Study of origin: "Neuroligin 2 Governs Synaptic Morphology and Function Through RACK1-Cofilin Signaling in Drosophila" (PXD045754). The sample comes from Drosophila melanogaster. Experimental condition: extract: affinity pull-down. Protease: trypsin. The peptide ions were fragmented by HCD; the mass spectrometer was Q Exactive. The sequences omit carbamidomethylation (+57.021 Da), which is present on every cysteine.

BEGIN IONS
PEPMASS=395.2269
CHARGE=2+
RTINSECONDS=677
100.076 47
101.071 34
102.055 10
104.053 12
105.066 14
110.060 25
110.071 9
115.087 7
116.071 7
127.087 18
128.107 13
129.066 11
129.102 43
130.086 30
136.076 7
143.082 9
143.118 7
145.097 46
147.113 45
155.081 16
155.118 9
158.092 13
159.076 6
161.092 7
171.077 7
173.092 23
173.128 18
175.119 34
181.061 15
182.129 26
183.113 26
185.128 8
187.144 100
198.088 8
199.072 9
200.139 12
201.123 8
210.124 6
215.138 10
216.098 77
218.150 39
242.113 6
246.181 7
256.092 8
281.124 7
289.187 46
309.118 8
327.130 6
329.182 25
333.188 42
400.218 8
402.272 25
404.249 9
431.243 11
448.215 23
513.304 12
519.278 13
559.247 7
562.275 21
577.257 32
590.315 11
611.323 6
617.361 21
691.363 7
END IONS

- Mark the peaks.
  a(2) = 145.097; y(3) = 289.187; y(1) = 147.113; y(1)-18 = 129.102; y(2) = 218.150; Q immonium = 101.071; y(1)-17 = 130.086; y(4) = 402.272; int(SQI) = 329.182; b(2) = 173.092; y(6) = 617.361; b(2)-18 = 155.081; y(2)-18 = 200.139; y(5)-17 = 513.304; int(SQIA) = 400.218; y(2)-17 = 201.123; b(3)-18 = 242.113

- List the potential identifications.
  ATSQIAAK (almost certain)

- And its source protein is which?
  Malate dehydrogenase (Mdh1, Q8MQS7), residues 163 to 170.

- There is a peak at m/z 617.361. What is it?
  mz=617.361; ion=y(6); description=the last 6 residues (SQIAAK), charge 1+

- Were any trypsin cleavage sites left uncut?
  None.

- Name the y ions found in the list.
  y1, y2, y3, y4 and y6.